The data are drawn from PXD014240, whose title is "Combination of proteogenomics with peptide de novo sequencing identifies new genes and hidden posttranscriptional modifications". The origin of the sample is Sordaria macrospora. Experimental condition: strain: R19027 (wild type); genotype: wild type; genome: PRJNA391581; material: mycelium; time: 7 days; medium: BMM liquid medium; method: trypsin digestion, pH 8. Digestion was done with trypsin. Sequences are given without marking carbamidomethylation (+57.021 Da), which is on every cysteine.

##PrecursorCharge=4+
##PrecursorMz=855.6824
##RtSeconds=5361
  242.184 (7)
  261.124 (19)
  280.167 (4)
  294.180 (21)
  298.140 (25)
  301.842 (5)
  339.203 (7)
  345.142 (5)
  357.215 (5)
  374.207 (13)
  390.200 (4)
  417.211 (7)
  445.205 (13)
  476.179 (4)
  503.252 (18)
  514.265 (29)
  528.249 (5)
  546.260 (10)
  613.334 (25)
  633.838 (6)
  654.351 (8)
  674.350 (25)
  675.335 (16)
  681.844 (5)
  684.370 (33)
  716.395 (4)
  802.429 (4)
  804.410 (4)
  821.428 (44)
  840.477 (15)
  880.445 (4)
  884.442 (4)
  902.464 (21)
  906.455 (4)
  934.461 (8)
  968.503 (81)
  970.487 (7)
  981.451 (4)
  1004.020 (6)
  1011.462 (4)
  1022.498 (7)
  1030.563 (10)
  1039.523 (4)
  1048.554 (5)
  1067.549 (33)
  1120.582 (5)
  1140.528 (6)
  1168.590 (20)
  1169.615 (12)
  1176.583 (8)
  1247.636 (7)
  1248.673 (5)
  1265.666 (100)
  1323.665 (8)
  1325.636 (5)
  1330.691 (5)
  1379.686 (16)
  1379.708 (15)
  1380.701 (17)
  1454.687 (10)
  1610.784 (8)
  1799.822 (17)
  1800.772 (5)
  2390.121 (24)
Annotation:
- 294.180: y2 +FK
- 514.265: y4 +GY
- 613.334: y5 +V
- 684.370: y6 +A
- 821.428: y7 +H
- 968.503: y8 +F
- 1067.549: y9 +V
- 1265.666: y11 +PT
- 1379.708: y12 +N
- 2390.121: y20
- 357.215: b3 +DLK
- 654.351: b6 +PEA
- 902.464: b8 +FT
- 1030.563: b9 +K
- 804.410: y7-NH3
- 1247.636: y11-H2O
- 681.844: y12-NH3++
- 339.203: b3-H2O
- 884.442: b8-H2O
- 242.184: internal LK
- 261.124: internal PY
- 298.140: internal PEA
- 345.142: internal TEN
- 374.207: internal PYL
- 390.200: internal LEF
- 445.205: internal PEAF
- 476.179: internal MTEN
- 503.252: internal PYLE
- 674.350: internal PEAFTK
- 1380.701: y12 13C
Proposed peptide: DLKPEAFTKPYLEFMTENPTVFHAVGYFK, 90%
Modified residues: none; Intensity explained: 71%; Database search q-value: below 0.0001; Source protein: Vacuolar aminopeptidase 1 (SMACR_04402, A0A8S8ZKZ4); Position in protein: 55-83; Organism: Sordaria macrospora